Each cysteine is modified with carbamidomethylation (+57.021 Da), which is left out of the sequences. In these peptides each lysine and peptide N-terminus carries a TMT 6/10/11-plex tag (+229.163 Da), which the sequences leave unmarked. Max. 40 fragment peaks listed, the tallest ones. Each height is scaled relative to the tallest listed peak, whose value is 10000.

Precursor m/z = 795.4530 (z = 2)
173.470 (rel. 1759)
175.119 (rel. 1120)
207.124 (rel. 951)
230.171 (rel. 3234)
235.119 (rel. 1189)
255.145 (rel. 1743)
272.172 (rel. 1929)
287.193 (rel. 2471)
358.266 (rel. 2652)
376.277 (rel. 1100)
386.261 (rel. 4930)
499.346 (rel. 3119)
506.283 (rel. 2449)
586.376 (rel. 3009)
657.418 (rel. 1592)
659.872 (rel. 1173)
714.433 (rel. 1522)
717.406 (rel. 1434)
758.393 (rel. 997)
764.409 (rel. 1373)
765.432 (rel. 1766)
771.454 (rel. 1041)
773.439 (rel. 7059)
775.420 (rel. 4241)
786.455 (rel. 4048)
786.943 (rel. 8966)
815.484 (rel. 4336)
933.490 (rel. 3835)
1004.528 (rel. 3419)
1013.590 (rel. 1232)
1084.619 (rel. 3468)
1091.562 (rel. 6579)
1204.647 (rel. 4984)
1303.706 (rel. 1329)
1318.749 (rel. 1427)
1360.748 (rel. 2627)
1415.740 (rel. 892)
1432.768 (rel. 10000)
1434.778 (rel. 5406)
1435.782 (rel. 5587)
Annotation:
- y1, 175.119
- internal PH-28, 207.124
- whole tag, 230.171
- internal PH, 235.119
- y2-17, 255.145
- y2, 272.172
- b1, 287.193
- a2, 358.266
- b2, 386.261
- b3, 499.346
- y4, 506.283
- b4, 586.376
- b5, 657.418
- b12^2+, 659.872
- b6, 714.433
- y7-17, 758.393
- y7, 775.420
- precursor-18^2+, 786.455
- precursor-17^2+, 786.943
- b7, 815.484
- y9, 933.490
- y10, 1004.528
- b9, 1013.590
- b10, 1084.619
- y11, 1091.562
- y12, 1204.647
- y13, 1303.706
- b12, 1318.749
Top hit: GVLSAGTPTAPHPR [confident, 99%]
Precursor error: +1.6 ppm | Bond coverage: 11 of 13 | Taxon: Chlamydomonas reinhardtii | Observed mass: 1588.891 Da

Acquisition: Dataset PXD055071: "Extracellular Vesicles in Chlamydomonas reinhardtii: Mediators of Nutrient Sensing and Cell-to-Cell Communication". Species: Chlamydomonas reinhardtii. Recorded for this sample: material: extracellular vesicles from culture medium. The digesting enzyme was trypsin. The fragmentation method was HCD, and the measurements were made on Orbitrap Fusion.